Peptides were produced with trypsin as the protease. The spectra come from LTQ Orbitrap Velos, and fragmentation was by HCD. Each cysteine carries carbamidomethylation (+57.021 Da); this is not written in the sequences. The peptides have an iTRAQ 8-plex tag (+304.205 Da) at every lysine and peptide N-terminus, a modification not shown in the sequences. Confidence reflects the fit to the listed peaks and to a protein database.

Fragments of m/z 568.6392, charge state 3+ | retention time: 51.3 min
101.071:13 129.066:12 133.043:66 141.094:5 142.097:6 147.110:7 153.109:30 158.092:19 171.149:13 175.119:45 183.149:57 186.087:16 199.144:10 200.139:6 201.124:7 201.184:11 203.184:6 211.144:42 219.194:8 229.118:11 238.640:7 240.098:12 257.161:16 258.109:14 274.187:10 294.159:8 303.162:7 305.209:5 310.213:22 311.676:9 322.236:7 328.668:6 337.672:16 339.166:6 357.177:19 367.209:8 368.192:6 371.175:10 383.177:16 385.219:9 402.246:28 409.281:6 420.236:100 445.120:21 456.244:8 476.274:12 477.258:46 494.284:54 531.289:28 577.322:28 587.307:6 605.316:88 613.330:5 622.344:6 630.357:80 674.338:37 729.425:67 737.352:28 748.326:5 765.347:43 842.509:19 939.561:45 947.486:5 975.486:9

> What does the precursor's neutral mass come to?
Multiplying (m/z − 1.00728) by 3 gives a neutral mass of 1702.896 Da.

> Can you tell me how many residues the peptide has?
The peptide is 12 residues long.

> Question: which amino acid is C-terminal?
R, that is, arginine.

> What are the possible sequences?
DGQCPLVVEQVR
Estimated probability: 99%

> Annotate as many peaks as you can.
- b(1), 420.236
- b(3), 605.316
- y(5), 630.357
- y(6), 729.425
- Imm-C(cam), 133.043
- PL-CO internal, 183.149
- b(2), 477.258
- y(1), 175.119
- y(8), 939.561
- b(4), 765.347
- PL internal, 211.144
- y(3), 402.246
- a(4), 737.352
- y(4), 531.289
- a(3), 577.322
- PLV internal, 310.213
- y(1)-NH3, 158.092
- VEQ internal, 357.177
- y(7), 842.509
- y(2)-NH3, 257.161
- GQ internal, 186.087
- EQ internal, 258.109
- Imm-Q, 101.071
- VV-CO internal, 171.149
- EQ-H2O internal, 240.098
- VE internal, 229.118
- VV internal, 199.144
- y(2), 274.187
- CPL internal, 371.175
- y(3)-NH3, 385.219
- b(6), 975.486
- VVEQ internal, 456.244
- VE-CO internal, 201.124
- b(3)-H2O, 587.307
- PLVV internal, 409.281
- VEQ-H2O internal, 339.166
- intact tag, 305.209
- a(6), 947.486
- y(5)-NH3, 613.330
- b(4)-NH3, 748.326

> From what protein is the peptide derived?
Leucine rich repeat containing 47 (Lrrc47, F1LT49, Rattus norvegicus), residues 561 to 572.

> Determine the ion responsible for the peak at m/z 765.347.
m/z 765.347: b(4), the first 4 residues (DGQC), charge 1+.